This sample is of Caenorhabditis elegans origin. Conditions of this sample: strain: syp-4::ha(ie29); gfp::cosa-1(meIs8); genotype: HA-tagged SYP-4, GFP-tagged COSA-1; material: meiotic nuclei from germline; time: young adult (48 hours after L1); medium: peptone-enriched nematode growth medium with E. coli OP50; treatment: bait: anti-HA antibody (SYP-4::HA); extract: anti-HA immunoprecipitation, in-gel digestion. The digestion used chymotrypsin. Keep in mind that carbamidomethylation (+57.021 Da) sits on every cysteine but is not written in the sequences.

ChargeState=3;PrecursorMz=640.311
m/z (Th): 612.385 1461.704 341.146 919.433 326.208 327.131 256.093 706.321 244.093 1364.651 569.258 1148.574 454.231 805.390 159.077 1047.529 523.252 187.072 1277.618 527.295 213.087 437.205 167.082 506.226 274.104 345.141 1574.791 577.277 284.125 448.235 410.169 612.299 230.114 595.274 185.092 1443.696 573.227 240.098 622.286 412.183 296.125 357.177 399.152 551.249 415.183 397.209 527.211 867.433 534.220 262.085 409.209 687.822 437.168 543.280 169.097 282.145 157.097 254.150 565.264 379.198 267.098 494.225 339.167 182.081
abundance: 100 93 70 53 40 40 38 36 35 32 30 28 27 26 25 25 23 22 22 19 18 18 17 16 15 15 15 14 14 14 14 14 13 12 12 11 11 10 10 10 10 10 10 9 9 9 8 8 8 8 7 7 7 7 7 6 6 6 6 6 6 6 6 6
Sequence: DASALPSETKNVEEAARM
Confidence: 99%
Formula: C78H131N23O31S; Calculated mass: 1917.9102 Da; Explained intensity: 48%; Stretches of unproven order: D1-A2, A15-M18
Interpreted peaks:
* 448.235 = y4
* 577.277 = y5 +E
* 706.321 = y6 +E
* 805.390 = y7 +V
* 919.433 = y8 +N
* 1047.529 = y9 +K
* 1148.574 = y10 +T
* 1277.618 = y11 +E
* 1364.651 = y12 +S
* 1461.704 = y13 +P
* 1574.791 = y14 +L
* 187.072 = b2 +DA
* 274.104 = b3 +S
* 345.141 = b4 +A
* 1443.696 = y13-H2O
* 256.093 = b3-H2O
* 327.131 = b4-H2O
* 159.077 = a2
* 157.097 = internal PS-CO
* 167.082 = internal PS-H2O
* 185.092 = internal PS
* 230.114 = internal ASA
* 415.183 = internal PSET
* 543.280 = internal PSETK